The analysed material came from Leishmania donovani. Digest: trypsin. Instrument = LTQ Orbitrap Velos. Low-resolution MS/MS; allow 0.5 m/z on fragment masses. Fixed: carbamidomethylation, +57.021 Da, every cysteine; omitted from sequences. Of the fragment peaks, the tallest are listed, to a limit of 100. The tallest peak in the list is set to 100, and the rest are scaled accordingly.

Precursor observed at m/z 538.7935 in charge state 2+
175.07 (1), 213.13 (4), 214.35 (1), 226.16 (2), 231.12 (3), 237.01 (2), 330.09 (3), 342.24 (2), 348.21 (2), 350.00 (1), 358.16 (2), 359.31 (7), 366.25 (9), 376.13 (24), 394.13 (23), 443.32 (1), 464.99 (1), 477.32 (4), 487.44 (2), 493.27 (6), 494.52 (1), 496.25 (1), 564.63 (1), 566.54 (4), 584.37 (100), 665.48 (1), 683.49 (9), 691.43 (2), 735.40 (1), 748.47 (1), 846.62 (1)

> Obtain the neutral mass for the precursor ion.
The calculation (m/z − 1.00728) × 2 returns 1075.572 Da.

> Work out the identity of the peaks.
359.31 is y3+ +PSR, 487.44 is y4+ +K, 584.37 is y5+ +P, 683.49 is y6+ +V, 231.12 is b2+ +[+42.0106]-ST, 394.13 is b3+ +Y, 493.27 is b4+ +V, 665.48 is y6-H2O+, 213.13 is b2-H2O+, 376.13 is b3-H2O+, 366.25 is a3+

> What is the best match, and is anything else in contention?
{"[+42.0106]-STYVPKPSR": "near certain, 99%"}

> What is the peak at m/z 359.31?
The identity of the m/z 359.31 peak is y3+: the last 3 residues (PSR), charge 1+.

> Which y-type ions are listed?
y3, y4, y5 and y6.